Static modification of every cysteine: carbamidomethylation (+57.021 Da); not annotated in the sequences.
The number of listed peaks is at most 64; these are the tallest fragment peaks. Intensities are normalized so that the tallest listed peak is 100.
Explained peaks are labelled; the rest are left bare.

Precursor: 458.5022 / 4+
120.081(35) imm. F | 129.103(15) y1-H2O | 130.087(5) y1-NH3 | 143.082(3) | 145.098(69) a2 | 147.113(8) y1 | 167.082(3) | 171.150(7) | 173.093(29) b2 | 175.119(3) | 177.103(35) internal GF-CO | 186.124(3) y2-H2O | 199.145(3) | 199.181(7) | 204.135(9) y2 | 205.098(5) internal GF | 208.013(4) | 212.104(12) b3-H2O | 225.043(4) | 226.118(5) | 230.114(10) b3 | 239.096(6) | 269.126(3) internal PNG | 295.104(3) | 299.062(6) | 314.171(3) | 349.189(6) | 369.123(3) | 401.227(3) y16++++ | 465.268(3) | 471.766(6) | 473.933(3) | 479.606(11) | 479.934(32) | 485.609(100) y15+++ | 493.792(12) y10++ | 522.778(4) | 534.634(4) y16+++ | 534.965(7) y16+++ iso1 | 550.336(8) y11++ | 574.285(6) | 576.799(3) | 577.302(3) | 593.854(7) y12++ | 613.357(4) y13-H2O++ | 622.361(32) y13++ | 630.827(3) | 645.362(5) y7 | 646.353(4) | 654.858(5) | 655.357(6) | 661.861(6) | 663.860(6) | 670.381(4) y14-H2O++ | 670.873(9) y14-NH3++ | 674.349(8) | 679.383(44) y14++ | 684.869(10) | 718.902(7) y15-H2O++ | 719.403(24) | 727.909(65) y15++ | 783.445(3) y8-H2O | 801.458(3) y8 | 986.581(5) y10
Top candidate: TAGFPNGSLGKRPSGSLGK
Posterior probability: 99%
Competing matches: -
Molecular formula: C79H131N25O25
Theoretical neutral mass: 1829.9748 Da
Precursor mass error: +2.7 ppm
Bond coverage: 12 of 18
Observed mass: 1829.980 Da
Stretches of unproven order: T1-A2, G10-K11, P13-L17

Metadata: The sample was prepared from Homo sapiens. Protease: trypsin. Fragmentation used: HCD.